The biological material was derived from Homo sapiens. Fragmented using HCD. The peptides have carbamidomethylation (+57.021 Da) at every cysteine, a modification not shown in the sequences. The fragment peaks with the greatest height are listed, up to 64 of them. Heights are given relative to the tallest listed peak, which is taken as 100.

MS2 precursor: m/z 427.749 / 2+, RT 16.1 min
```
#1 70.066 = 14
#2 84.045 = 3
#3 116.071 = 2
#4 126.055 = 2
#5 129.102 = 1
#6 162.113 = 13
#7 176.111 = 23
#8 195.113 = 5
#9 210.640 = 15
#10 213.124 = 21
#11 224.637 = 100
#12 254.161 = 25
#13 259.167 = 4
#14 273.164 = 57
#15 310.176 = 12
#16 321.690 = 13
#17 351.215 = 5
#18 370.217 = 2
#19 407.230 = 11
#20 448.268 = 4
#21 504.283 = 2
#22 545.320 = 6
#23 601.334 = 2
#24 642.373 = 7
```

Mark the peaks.
  116.07 y1 +P
  213.12 y2 +P
  310.18 y3 +P
  407.23 y4 +P
  504.28 y5 +P
  601.33 y6 +P
  254.16 b2 +PR
  351.22 b3 +P
  448.27 b4 +P
  224.64 b4++
  545.32 b5 +P
  273.16 b5++
  642.37 b6 +P
  321.69 b6++
  370.22 b7++ +P
  195.11 y2-H2O
  70.07 immonium P

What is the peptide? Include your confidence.
PRPPPPPP, firm, 99%

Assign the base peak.
What appears at m/z 224.637 is b4++, namely the first 4 residues (PRPP), charge 2+.

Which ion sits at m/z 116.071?
m/z 116.071 represents y1, namely the last residue (P), charge 1+.

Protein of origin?
Serine/threonine-protein kinase LMTK3 (LMTK3, Q96Q04), residues 417 to 424; the same sequence is also encoded elsewhere (other genes: 6).